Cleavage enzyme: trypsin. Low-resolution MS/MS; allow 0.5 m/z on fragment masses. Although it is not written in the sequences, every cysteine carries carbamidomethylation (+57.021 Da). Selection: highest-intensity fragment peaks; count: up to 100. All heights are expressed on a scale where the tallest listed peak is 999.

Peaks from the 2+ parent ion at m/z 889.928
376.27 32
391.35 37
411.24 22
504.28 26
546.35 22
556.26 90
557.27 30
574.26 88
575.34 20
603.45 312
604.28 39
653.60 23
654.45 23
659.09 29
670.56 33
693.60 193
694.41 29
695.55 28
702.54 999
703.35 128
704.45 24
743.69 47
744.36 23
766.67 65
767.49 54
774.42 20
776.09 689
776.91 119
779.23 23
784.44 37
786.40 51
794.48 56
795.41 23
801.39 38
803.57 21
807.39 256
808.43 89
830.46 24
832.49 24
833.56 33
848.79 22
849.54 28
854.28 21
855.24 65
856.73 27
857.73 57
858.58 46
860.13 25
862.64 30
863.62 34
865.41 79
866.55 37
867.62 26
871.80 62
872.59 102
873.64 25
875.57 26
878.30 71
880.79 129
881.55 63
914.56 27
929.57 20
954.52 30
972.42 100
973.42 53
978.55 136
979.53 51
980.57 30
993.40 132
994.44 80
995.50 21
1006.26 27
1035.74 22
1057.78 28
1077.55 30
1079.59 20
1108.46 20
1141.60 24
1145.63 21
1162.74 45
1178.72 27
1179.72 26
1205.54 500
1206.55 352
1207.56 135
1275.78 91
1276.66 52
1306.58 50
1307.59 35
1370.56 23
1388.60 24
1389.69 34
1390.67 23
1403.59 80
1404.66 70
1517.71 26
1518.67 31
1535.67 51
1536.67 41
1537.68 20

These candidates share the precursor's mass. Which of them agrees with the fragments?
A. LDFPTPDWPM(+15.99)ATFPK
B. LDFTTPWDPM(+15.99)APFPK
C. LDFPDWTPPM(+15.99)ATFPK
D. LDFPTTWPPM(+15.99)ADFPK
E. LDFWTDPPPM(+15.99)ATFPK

Choice A, LDFPTPDWPM(+15.99)ATFPK. Counting the matched b and y ions gives 18 for A, 9 for B, 14 for C, 14 for D and 11 for E.

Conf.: 99%
Peak identities:
m/z 391.35: y3
m/z 807.39: y7
m/z 993.40: y8
m/z 1108.46: y9
m/z 1205.54: y10
m/z 603.45: y10++
m/z 1306.58: y11
m/z 1403.59: y12
m/z 702.54: y12++
m/z 776.09: y13++
m/z 376.27: b3
m/z 574.26: b5
m/z 786.40: b7
m/z 972.42: b8
m/z 1388.60: b12
m/z 1535.67: b13
m/z 693.60: y12-H2O++
m/z 556.26: b5-H2O
m/z 1370.56: b12-H2O
m/z 1517.71: b13-H2O
m/z 880.79: precursor-H2O++
m/z 575.34: b5 isotope
m/z 808.43: y7 isotope
m/z 973.42: b8 isotope
m/z 994.44: y8 isotope
m/z 1206.55: y10 isotope
m/z 1307.59: y11 isotope
m/z 1404.66: y12 isotope
m/z 1536.67: b13 isotope